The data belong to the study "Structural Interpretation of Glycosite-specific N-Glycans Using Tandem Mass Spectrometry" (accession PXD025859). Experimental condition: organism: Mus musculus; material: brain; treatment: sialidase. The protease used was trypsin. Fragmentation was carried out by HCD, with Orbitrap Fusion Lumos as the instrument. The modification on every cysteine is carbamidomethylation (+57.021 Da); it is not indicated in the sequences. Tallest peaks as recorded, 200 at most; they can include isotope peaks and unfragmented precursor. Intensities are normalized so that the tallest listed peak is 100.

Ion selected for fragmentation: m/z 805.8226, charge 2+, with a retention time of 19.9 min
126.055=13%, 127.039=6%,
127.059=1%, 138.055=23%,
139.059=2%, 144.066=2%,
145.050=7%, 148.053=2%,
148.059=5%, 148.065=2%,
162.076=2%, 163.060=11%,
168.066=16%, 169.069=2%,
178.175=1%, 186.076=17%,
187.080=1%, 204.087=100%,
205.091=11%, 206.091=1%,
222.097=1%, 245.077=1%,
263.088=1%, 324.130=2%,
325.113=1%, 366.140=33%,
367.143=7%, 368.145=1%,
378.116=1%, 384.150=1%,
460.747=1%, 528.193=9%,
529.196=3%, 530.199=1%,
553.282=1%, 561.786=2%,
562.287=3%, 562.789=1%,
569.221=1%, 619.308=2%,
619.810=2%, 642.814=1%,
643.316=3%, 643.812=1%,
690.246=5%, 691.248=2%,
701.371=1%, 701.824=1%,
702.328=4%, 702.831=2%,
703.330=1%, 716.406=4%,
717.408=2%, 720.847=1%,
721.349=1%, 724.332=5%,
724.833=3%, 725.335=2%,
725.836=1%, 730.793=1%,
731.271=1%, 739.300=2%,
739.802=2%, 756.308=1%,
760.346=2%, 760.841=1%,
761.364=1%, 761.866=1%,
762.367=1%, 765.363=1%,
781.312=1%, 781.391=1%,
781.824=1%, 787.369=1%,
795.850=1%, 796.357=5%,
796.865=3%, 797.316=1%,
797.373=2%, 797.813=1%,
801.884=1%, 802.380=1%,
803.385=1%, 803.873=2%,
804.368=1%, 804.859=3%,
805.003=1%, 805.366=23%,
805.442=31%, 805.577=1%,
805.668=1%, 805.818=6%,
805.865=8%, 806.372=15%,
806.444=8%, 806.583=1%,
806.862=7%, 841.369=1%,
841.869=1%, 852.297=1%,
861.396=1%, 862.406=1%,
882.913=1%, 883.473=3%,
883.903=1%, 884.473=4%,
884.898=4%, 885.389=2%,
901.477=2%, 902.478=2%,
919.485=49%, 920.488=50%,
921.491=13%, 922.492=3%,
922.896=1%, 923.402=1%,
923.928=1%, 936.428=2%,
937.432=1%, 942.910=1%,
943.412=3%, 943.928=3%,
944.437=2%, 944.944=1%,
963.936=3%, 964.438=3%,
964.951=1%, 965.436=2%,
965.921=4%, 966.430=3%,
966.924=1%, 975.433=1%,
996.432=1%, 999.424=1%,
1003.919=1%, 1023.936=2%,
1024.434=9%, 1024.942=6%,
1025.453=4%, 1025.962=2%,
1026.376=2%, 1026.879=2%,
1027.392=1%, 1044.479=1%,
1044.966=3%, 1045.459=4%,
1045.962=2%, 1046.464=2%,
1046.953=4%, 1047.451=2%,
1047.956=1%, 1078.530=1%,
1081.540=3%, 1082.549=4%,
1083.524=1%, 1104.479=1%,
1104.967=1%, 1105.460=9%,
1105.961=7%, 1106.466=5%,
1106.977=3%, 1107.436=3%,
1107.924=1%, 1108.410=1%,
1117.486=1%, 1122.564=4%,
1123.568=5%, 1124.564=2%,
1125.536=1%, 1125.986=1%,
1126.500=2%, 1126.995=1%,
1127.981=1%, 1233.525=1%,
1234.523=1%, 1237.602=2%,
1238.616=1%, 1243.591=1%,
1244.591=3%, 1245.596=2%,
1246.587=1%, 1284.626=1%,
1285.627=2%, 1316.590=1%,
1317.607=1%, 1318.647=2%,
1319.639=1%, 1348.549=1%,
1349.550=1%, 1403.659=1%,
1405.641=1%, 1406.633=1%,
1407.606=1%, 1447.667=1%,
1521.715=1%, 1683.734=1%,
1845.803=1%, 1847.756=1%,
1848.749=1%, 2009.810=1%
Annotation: y2 +EN(deam) = 263.088, y3 +D = 378.116, b7 = 760.346, b8 +T = 861.396, b9 +N = 975.433, b10 +E = 1104.479, b11 +E = 1233.525, b12 +D = 1348.549, b13(2+) +E = 739.300, y2-H2O = 245.077, b13-NH3(2+) = 730.793, parent-NH3(2+) = 797.316, parent(2+) = 805.818, b13(2+) M+1 = 739.802, parent-NH3(2+) M+1 = 797.813, b11 M+1 = 1234.523, b12 M+1 = 1349.550
ID: KNTGTEETNEEDEN(deam) (40%) / anything else (60%)
Observed mass: 1609.631 Da